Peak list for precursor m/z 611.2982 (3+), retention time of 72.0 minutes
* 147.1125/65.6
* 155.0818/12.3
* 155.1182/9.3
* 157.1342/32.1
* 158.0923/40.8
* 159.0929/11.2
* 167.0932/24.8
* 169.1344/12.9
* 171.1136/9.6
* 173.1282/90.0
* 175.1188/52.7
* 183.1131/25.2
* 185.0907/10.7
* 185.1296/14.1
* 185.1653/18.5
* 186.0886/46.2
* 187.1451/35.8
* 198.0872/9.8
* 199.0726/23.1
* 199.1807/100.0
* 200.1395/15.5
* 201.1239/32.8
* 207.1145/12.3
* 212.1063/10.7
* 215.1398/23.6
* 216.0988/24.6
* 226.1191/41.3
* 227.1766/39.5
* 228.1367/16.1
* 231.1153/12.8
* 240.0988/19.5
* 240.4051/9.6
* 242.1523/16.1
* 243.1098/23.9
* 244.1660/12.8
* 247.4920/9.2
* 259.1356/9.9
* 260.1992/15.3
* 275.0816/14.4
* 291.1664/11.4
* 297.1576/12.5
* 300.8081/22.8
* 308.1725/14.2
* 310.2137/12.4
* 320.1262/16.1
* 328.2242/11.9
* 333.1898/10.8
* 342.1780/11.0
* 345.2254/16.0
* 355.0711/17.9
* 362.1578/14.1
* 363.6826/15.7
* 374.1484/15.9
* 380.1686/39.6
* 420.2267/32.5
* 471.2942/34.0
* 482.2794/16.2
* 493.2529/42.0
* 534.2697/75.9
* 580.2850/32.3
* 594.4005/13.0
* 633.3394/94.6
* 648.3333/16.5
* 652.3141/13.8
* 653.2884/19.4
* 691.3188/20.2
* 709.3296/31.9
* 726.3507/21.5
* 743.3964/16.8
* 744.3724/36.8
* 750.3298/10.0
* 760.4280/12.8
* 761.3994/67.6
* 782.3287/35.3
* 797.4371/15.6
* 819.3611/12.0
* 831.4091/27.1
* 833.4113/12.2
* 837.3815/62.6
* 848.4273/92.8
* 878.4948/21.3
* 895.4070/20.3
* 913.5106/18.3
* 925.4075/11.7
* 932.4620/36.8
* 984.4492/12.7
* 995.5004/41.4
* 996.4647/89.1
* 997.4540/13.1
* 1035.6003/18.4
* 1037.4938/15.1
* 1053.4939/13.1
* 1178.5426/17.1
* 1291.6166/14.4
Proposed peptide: GQH[Carbamidomethyl]LSEQFSQVNC[Carbamidomethyl]LK
Probability correct: 50%
Other possibilities: [Carbamidomethyl]-GQHLSEQFSQVNC[Carbamidomethyl]LK 25%
Neutral mass: 1830.873 Da
Fragment matches (first sequence):
ion	m/z
y1	147.1125
y2	260.1992
y3	420.2267
y4	534.2697
y5	633.3394
y6	761.3994
y7	848.4273
y8	995.5004
b2	186.0886
b3	380.1686
b4	493.2529
b5	580.2850
b6	709.3296
b7	837.3815
b8	984.4492
y6-NH3	744.3724
y7-NH3	831.4091
b3-H2O	362.1578
b6-H2O	691.3188
b7-H2O	819.3611
b9-H2O	1053.4939
a2	158.0923
int. QVN	342.1780
int. VNC[Carbamidomethyl]	374.1484

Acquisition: The biological source of the sample is Rattus norvegicus. Conditions of this sample: strain: Sprague-Dawley; material: liver; treatment: none (standard diet alone); dose: 0 mg/kg body weight; medium: standard diet; time: 12 weeks. The digestion used trypsin. MS2 spectra: HCD, acquired on Q Exactive.